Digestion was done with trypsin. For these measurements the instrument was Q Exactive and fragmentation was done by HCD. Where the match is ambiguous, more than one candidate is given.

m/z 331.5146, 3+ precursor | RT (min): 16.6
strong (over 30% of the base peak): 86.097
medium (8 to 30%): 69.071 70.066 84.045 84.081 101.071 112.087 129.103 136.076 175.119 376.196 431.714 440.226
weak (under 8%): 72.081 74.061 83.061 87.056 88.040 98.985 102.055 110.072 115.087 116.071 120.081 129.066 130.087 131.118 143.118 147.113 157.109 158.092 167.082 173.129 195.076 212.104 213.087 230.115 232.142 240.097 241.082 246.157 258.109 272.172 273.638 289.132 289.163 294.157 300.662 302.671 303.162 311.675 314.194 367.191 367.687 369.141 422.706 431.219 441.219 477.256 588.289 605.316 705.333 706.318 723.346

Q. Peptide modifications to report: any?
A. No modifications to list.

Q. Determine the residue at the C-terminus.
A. R (arginine).

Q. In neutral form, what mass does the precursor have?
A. The value is 991.522 Da, the product of (m/z − 1.00728) and 3.

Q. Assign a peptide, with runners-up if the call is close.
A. IQEQYRR (highly likely)

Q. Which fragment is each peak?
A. 84.045: E-H2O immonium; 86.097: L/I immonium; 101.071: Q immonium; 102.055: E immonium; 112.087: R-NH3 immonium; 136.076: Y immonium; 157.109: y(1)-H2O+; 158.092: y(1)-NH3+; 175.119: y(1)+; 230.115: int. QE-CO; 240.097: int. QE-H2O; 258.109: int. QE; 303.162: y(4)-NH3++; 311.675: y(4)++; 314.194: y(2)-NH3+; 367.191: y(5)-H2O++; 367.687: y(5)-NH3++; 376.196: y(5)++; 431.219: y(6)-H2O++; 431.714: y(6)-NH3++; 440.226: y(6)++; 477.256: y(3)-NH3+; 605.316: y(4)-NH3+

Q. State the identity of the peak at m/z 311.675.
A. m/z 311.675 = y(4)++; the last 4 residues (QYRR), charge 2+.

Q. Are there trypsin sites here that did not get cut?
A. 1 altogether: after R6.